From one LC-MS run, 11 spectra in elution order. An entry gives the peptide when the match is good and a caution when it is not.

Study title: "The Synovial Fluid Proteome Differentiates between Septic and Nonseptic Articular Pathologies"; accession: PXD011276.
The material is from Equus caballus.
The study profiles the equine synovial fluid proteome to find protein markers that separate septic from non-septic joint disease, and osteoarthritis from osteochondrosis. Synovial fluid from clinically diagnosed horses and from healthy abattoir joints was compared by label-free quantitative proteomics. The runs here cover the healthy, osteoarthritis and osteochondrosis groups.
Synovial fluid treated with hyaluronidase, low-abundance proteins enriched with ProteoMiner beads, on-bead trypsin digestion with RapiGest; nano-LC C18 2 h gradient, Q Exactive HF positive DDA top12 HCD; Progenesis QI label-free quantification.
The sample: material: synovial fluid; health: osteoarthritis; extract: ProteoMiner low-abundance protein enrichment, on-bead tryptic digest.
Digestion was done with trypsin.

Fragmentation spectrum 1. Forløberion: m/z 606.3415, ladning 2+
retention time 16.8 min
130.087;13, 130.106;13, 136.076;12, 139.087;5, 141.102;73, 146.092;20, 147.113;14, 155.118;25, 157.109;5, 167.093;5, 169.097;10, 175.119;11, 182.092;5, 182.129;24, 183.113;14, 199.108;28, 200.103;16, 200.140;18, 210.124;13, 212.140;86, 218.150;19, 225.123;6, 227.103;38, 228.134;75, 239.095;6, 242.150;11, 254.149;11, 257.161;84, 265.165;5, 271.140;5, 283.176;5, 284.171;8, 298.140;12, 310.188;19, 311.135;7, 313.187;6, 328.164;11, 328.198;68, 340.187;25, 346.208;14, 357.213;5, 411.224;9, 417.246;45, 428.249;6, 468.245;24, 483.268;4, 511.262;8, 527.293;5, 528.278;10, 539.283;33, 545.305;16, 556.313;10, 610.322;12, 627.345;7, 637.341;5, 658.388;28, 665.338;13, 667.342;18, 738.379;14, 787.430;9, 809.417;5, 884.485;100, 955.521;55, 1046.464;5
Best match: [Carbamidomethyl]-AKAPELQAQAK
Reliability: moderate
Observed mass: 1210.668 Da
Marked peaks:
y1 +K: 147.11
y2 +A: 218.15
y3 +Q: 346.21
y4 +A: 417.25
y5 +Q: 545.31
y6 +L: 658.39
y7 +E: 787.43
y8 +P: 884.49
y9 +A: 955.52
b2 +[Carbamidomethyl]-AK: 257.16
b3 +A: 328.20
y1-NH3: 130.09
y2-H2O: 200.14
y5-NH3: 528.28
b3-H2O: 310.19
internal-AQA: 271.14
internal-APE: 298.14
internal-LQA: 313.19
internal-QAQ: 328.16
internal-PEL: 340.19
internal-APEL: 411.22
internal-PELQ: 468.25
internal-PELQA: 539.28
internal-PELQAQ: 667.34

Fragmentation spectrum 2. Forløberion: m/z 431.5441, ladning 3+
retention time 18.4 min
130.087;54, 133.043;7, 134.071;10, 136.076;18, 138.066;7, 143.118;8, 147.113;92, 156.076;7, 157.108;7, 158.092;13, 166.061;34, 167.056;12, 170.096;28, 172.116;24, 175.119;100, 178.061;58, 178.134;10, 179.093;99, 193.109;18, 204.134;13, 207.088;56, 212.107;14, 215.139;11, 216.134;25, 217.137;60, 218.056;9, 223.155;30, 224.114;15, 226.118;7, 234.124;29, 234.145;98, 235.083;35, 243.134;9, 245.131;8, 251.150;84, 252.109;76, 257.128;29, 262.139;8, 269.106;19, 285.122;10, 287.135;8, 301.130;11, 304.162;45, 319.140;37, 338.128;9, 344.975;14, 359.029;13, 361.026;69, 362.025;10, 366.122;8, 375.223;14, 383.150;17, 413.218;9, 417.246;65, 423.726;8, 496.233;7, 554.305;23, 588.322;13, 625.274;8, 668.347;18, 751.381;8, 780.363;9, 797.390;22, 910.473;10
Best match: [Carbamidomethyl]-GHMLENHIER
Reliability: low
Runners-up: GH[Carbamidomethyl]MLENHIER (very low)
Observed mass: 1291.610 Da
Marked peaks (best match):
y1 +R: 175.12
y2 +E: 304.16
y3 +I: 417.25
y4 +H: 554.31
y5 +N: 668.35
y6 +E: 797.39
y7 +L: 910.47
b2 +[Carbamidomethyl]-GH: 252.11
b3 +M: 383.15
b4 +L: 496.23
b5 +E: 625.27
y1-H2O: 157.11
y1-NH3: 158.09
y2-NH3: 287.14
y6-NH3: 780.36
a2: 224.11

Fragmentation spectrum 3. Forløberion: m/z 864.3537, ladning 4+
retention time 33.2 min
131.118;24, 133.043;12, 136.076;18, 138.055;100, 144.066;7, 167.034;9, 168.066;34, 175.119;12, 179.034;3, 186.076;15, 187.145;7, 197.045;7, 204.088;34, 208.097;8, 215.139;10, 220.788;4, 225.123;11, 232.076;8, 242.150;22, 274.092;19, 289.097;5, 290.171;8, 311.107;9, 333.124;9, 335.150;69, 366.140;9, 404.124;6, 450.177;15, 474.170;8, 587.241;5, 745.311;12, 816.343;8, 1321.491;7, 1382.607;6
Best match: IQC[Carbamidomethyl]ATGYEQSEHNVC[Carbamidomethyl]QDIDEC[Carbamidomethyl]TAGTHN[Deamidated]C[Carbamidomethyl]R
Reliability: high
Share of listed intensity explained: 38%; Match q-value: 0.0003; Species: Equus caballus; Observed mass: 3453.386 Da
Marked peaks:
y1 +R: 175.12
y2 +C[Carbamidomethyl]: 335.15
y3 +N[Deamidated]: 450.18
y4 +H: 587.24
y6 +GT: 745.31
y7 +A: 816.34
y11: 1321.49
b2 +IQ: 242.15
b2-NH3: 225.12
internal-C[Carbamidomethyl]AT: 333.12
internal-C[Carbamidomethyl]QD: 404.12
imm. C(cam): 133.04
imm. Y: 136.08

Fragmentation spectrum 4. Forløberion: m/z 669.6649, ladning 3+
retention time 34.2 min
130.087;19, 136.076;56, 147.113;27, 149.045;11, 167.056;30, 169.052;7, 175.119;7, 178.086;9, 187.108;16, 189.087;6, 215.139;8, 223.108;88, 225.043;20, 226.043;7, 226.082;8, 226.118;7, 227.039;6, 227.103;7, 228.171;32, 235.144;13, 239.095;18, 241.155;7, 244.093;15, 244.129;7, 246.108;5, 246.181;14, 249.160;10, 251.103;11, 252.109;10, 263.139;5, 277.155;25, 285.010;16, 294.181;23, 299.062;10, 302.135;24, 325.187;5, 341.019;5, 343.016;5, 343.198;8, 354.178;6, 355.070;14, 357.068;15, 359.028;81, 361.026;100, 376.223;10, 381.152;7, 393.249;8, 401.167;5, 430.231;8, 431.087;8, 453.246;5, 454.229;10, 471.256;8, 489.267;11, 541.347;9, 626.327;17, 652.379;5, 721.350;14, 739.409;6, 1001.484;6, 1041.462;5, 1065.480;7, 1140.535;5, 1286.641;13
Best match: SYQDKVPSTDFLHNEVK
Reliability: high
Share of listed intensity explained: 34%; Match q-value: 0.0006; Species: Equus caballus; Observed mass: 2005.973 Da; Specificity: one end was not made by the enzyme
Marked peaks:
y1 +K: 147.11
y2 +V: 246.18
y4 +NE: 489.27
y5 +H: 626.33
y6 +L: 739.41
y11: 1286.64
b2 +SY: 251.10
b6: 721.35
y1-NH3: 130.09
y2-H2O: 228.17
y4-H2O: 471.26
a2: 223.11
internal-DKV: 343.20
internal-HNE: 381.15
internal-PSTD: 401.17
imm. Y: 136.08

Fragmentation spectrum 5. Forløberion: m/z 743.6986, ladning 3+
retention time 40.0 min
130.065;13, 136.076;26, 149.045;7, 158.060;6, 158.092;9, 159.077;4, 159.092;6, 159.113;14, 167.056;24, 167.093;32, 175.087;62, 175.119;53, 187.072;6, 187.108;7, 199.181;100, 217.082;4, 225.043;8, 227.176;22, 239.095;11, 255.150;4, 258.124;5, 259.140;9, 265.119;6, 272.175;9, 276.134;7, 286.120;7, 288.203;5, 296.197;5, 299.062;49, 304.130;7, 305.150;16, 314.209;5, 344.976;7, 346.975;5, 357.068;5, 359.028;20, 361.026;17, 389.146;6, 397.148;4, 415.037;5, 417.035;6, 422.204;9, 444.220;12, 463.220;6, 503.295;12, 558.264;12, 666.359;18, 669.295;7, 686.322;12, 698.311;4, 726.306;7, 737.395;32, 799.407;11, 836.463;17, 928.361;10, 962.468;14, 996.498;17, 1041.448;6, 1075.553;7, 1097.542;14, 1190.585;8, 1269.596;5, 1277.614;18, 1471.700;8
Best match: LISVDTEH[Carbamidomethyl]SDIYLQNGPDR
Reliability: moderate
Observed mass: 2228.074 Da
Marked peaks:
y1 +R: 175.12
y4 +GPD: 444.22
y5 +N: 558.26
y6 +Q: 686.32
y7 +L: 799.41
y8 +Y: 962.47
y9 +I: 1075.55
y10 +D: 1190.59
y11 +S: 1277.61
y12 +H[Carbamidomethyl]: 1471.70
b2 +LI: 227.18
b3 +S: 314.21
y1-NH3: 158.09
y6-NH3: 669.30
b3-H2O: 296.20
a2: 199.18
internal-H[Carbamidomethyl]SD: 397.15
imm. Y: 136.08

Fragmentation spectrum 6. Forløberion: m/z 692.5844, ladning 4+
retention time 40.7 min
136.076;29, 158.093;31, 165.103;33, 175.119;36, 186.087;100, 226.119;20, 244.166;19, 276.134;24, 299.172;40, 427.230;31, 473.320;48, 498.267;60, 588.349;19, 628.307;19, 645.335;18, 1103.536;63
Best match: [Carbamidomethyl]-AGLQAFFQVQDC[Carbamidomethyl]NKPSSEDDIRGK
Reliability: low
Observed mass: 2766.308 Da
Marked peaks:
y4: 473.32
y5 +D: 588.35
y10: 1103.54
b2 +[Carbamidomethyl]-AG: 186.09
b3 +L: 299.17
b4 +Q: 427.23
b5 +A: 498.27
b6 +F: 645.34
b6-NH3: 628.31
a2: 158.09
internal-FQ: 276.13

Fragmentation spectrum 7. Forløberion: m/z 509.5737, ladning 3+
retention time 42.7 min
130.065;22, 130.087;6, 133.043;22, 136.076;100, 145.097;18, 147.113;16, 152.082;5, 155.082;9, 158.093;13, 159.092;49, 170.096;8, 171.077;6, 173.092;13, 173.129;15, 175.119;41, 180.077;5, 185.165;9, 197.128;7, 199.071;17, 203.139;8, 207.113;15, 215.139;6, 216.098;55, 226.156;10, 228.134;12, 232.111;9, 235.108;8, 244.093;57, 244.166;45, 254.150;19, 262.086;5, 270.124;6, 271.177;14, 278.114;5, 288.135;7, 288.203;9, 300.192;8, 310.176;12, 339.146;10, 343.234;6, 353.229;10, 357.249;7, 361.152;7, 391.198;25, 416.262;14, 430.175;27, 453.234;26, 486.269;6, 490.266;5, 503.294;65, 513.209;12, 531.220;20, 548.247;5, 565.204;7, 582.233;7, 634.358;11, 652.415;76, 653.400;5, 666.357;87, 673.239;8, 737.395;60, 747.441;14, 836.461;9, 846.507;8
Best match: [Carbamidomethyl]-GEWTC[Carbamidomethyl]VAYSQLR
Reliability: moderate
Observed mass: 1525.699 Da
Marked peaks:
y1 +R: 175.12
y2 +L: 288.20
y3 +Q: 416.26
y4 +S: 503.29
y5 +Y: 666.36
y6 +A: 737.40
y7 +V: 836.46
b2 +[Carbamidomethyl]-GE: 244.09
b3 +W: 430.18
b4 +T: 531.22
y1-NH3: 158.09
y2-NH3: 271.18
y4-NH3: 486.27
b4-H2O: 513.21
b5-H2O: 673.24
a2: 216.10
internal-AY-CO: 207.11
internal-AY: 235.11
internal-TC[Carbamidomethyl]: 262.09
internal-WT-H2O: 270.12
internal-WT: 288.14
internal-TC[Carbamidomethyl]V: 361.15
imm. C(cam): 133.04
imm. Y: 136.08
imm. W: 159.09

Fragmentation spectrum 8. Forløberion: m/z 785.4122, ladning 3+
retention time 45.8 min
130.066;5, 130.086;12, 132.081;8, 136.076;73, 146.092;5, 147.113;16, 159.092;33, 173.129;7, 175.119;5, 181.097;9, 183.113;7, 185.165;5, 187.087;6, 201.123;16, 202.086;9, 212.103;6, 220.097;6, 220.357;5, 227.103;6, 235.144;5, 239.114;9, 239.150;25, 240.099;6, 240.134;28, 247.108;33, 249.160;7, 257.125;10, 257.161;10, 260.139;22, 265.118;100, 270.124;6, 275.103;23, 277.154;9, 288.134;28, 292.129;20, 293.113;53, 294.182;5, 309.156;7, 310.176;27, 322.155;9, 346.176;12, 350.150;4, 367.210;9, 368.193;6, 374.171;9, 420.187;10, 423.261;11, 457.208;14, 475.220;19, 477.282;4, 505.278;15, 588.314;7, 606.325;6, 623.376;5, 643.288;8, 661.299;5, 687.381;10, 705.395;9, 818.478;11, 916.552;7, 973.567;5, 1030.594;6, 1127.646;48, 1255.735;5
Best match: EYVTWYQQKPGGPPVTVIYK as its M+1 isotope
Reliability: high
Share of listed intensity explained: 71%; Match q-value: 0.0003; Species: Equus caballus; Observed mass: 2353.215 Da (M+1 peak)
Marked peaks:
y1 +K: 147.11
y2 +Y: 310.18
y3 +I: 423.26
y5 +TV: 623.38
y8 +PPV: 916.55
y9 +G: 973.57
y10 +G: 1030.59
y11 +P: 1127.65
y12 +K: 1255.74
b2 +EY: 293.11
y1-NH3: 130.09
b2-H2O: 275.10
b3-H2O: 374.17
b4-H2O: 475.22
b5-H2O: 661.30
a2: 265.12
internal-VT-CO: 173.13
internal-VT-H2O: 183.11
internal-VT: 201.12
internal-PGG: 212.10
internal-IY-CO: 249.16
internal-QQ: 257.13
internal-QK: 257.16
internal-TW-CO: 260.14
internal-TW-H2O: 270.12
internal-IY: 277.15
internal-TW: 288.13
internal-YQ: 292.13
internal-PPV: 294.18
internal-PGGP: 309.16
internal-WY-CO: 322.16
internal-WY: 350.15
internal-YQQ: 420.19
internal-PGGPPV: 505.28
imm. Y: 136.08
imm. W: 159.09

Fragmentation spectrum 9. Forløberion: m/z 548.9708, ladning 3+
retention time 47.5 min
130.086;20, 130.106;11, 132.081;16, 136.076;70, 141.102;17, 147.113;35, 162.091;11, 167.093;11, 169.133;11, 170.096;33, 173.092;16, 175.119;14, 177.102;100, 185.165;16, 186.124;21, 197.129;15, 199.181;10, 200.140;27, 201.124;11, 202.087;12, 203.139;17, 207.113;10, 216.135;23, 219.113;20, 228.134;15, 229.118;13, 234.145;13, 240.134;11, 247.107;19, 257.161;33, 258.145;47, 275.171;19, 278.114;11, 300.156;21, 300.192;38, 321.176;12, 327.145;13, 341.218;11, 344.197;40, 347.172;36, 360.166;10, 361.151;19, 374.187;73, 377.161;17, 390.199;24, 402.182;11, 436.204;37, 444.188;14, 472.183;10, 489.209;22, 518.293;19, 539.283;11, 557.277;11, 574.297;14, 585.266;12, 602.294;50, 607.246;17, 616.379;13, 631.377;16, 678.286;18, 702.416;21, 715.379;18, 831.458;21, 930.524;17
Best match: GAT[Dehydrated]YNIIVEALKDQK
Reliability: moderate
Observed mass: 1643.891 Da
Marked peaks:
y1 +K: 147.11
y2 +Q: 275.17
y3 +D: 390.20
y4 +K: 518.29
y5 +L: 631.38
y6 +A: 702.42
y7 +E: 831.46
y8 +V: 930.52
b5: 489.21
b6 +I: 602.29
b7 +I: 715.38
y1-NH3: 130.09
y2-H2O: 257.16
y2-NH3: 258.15
b5-NH3: 472.18
b6-NH3: 585.27
a6: 574.30
internal-VEA: 300.16
internal-NII: 341.22
internal-T[Dehydrated]YN: 361.15
imm. Y: 136.08

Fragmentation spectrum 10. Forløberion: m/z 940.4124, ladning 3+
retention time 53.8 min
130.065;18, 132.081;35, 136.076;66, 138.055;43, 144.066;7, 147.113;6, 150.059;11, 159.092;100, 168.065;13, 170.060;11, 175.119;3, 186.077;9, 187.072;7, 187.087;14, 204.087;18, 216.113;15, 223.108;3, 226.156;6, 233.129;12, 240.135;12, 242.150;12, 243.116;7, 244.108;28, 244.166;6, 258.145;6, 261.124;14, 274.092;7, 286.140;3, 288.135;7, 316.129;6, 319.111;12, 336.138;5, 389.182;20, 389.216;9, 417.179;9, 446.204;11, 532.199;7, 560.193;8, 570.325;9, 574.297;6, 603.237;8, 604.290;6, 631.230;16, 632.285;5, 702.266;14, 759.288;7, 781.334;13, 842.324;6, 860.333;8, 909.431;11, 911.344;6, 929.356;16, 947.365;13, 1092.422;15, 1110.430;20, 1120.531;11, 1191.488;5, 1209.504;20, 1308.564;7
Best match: C[Carbamidomethyl]FDHAAGTSYVVGETWEKPYQGWM
Reliability: very high
Share of listed intensity explained: 67%; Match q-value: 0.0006; Species: Equus caballus; Observed mass: 2818.215 Da; Specificity: one end was not made by the enzyme
Marked peaks:
y1 +M: 150.06
y2 +W: 336.14
y6: 781.33
y7 +K: 909.43
b4: 560.19
b5 +A: 631.23
b6 +A: 702.27
b7 +G: 759.29
b8 +T: 860.33
b9 +S: 947.37
b10 +Y: 1110.43
b11 +V: 1209.50
b12 +V: 1308.56
b8-H2O: 842.32
b9-H2O: 929.36
b10-H2O: 1092.42
b11-H2O: 1191.49
a4: 532.20
a5: 603.24
internal-GE: 187.07
internal-GW-CO: 216.11
internal-KP: 226.16
internal-PY-CO: 233.13
internal-EK-H2O: 240.14
internal-GW: 244.11
internal-EK: 258.15
internal-PY: 261.12
internal-VGE: 286.14
internal-TW: 288.14
internal-WE: 316.13
internal-PYQ: 389.18
internal-KPY: 389.22
internal-ETW: 417.18
internal-PYQG: 446.20
internal-PYQGW: 632.29
imm. Y: 136.08
imm. W: 159.09

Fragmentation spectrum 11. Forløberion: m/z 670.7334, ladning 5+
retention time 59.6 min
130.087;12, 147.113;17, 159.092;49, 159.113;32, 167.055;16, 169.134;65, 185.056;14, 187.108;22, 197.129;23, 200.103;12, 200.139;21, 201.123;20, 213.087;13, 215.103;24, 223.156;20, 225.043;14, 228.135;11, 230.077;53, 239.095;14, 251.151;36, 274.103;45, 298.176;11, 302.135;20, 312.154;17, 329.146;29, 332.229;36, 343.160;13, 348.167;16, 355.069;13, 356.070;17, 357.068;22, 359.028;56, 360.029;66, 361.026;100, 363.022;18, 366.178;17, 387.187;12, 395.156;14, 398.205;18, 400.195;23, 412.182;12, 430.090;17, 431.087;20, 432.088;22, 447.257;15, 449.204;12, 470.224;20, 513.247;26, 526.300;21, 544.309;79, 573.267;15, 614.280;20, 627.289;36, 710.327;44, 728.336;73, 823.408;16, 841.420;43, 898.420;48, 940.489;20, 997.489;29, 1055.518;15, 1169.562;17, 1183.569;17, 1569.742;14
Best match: HLDFNTLVDNISVDPVTGDLWVGC[Carbamidomethyl]HPN[Deamidated]GKK as its M+1 isotope
Reliability: high
Share of listed intensity explained: 69%; Species: Equus caballus; Observed mass: 3348.631 Da (M+1 peak)
Marked peaks:
y1 +K: 147.11
y3 +GK: 332.23
y4 +N[Deamidated]: 447.26
y5 +P: 544.31
y8 +GC[Carbamidomethyl]H: 898.42
y9 +V: 997.49
y10 +W: 1183.57
y14: 1569.74
b2 +HL: 251.15
b3 +D: 366.18
b4 +F: 513.25
b5 +N: 627.29
b6 +T: 728.34
b7 +L: 841.42
b8 +V: 940.49
b9 +D: 1055.52
b10 +N: 1169.56
y1-NH3: 130.09
b3-H2O: 348.17
b6-H2O: 710.33
b7-H2O: 823.41
a2: 223.16
internal-SV-CO: 159.11
internal-PV-CO: 169.13
internal-SV: 187.11
internal-PV: 197.13
internal-NI-CO: 200.14
internal-IS: 201.12
internal-DP: 213.09
internal-VD: 215.10
internal-NI: 228.14
internal-DN: 230.08
internal-TGD: 274.10
internal-PVT: 298.18
internal-SVD: 302.14
internal-VDP: 312.15
internal-VDN: 329.15
internal-DNI: 343.16
internal-TGDL: 387.19
internal-PN[Deamidated]GK: 398.21
internal-PVTGD: 470.22
imm. W: 159.09